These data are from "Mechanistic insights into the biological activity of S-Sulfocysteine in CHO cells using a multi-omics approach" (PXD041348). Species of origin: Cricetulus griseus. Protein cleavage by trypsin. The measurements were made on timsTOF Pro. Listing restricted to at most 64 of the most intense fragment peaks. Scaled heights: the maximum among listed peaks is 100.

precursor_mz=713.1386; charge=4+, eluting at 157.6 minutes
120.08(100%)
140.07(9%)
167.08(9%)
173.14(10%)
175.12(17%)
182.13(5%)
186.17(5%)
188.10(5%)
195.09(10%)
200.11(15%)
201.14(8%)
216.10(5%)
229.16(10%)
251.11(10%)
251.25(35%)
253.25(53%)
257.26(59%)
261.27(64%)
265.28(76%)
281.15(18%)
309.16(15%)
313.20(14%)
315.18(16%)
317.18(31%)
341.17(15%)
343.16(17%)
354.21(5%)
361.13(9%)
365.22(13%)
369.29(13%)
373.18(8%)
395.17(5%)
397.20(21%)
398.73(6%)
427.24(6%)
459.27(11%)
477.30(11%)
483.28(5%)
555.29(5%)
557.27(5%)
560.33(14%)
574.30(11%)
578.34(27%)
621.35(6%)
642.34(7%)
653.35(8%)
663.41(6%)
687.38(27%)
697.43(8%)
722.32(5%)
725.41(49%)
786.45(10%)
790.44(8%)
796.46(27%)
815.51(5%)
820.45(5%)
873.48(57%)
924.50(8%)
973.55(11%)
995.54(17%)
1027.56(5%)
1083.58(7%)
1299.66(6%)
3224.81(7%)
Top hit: (tmtpro)-TATFAQALQSVPETQVSVLDNGLR, probability 99%
Mods: a TMTpro tag on the N-terminus | Molecular formula: C118[13C]7H206N32[15N]2O41 | Theoretical neutral mass: 2848.5255 Da | Explained intensity: 37% | Bonds covered: 12 of 23 | Stretches of unproven order: T1-A2, L8-V16, N21-L23
Fragment annotation:
mz,ion
175.12,y1+
459.27,y4+
574.30,y5+
687.38,y6+
786.45,y7+
873.48,y8+
1027.56,y19++
477.30,b2+
578.34,b3+
725.41,b4+
796.46,b5+
924.50,b6+
995.54,b7+
557.27,y5-NH3+
1083.58,y10-NH3+
560.33,b3-H2O+
120.08,F immonium